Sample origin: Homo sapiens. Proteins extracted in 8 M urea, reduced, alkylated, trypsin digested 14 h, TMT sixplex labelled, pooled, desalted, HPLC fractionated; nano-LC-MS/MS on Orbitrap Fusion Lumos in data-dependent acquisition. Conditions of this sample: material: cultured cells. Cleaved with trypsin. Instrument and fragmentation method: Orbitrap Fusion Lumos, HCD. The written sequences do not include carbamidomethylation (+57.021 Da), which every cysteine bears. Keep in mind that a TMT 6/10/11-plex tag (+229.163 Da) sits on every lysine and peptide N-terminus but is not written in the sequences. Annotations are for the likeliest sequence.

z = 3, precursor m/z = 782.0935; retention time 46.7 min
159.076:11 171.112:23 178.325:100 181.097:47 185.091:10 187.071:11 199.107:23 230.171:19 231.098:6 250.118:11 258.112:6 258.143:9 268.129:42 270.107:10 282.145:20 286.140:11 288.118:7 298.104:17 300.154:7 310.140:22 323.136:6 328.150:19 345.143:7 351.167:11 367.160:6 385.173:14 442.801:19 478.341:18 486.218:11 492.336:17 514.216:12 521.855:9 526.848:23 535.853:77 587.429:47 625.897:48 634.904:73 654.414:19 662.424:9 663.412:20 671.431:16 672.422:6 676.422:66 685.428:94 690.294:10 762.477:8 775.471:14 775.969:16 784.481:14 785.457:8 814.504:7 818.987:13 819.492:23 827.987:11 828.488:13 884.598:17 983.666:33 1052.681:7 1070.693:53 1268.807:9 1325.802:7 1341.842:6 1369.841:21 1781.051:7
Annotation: y7 at 690.294; b1 +K at 587.429; b4 +PVT at 884.598; b4++ at 442.801; b5 +V at 983.666; b5++ at 492.336; b6 +S at 1070.693; b6++ at 535.853; b8 +PT at 1268.807; b8++ at 634.904; b9 +T at 1369.841; b9++ at 685.428; b11++ +PT at 784.481; b12++ +S at 827.987; y2-H2O at 159.076; y3-H2O at 288.118; y4-H2O at 345.143; b6-H2O at 1052.681; b6-H2O++ at 526.848; b8-H2O++ at 625.897; b9-H2O++ at 676.422; b11-H2O++ at 775.471; b11-NH3++ at 775.969; b12-H2O++ at 818.987; internal PT-CO at 171.112; internal PT-H2O at 181.097; internal SP at 185.091; internal EG at 187.071; internal PT at 199.107; internal TE at 231.098; internal SPT-H2O at 268.129; internal PTT-H2O at 282.145; internal SPT at 286.140; internal PTT at 300.154; internal PTE-H2O at 310.140; internal PTE at 328.150; internal PTEG at 385.173; internal PTEGE at 514.216; cleaved tag at 230.171; b12-H2O++ 13C at 819.492; b12++ 13C at 828.488
Peptide matches:
  KPVTVSPTTPTSPTEGEAS 0.90
Elemental formula: C96[13C]8H172N22[15N]2O36
Monoisotopic mass: 2343.2575 Da
Explained intensity: 76%
Bonds covered: 8 of 18
Protein match: Cytoplasmic dynein 1 light intermediate chain 1 (DYNC1LI1, Q9Y6G9)
Order not fixed by the main ion series: P2-T4, P7-T8, P10-T11, P13-S19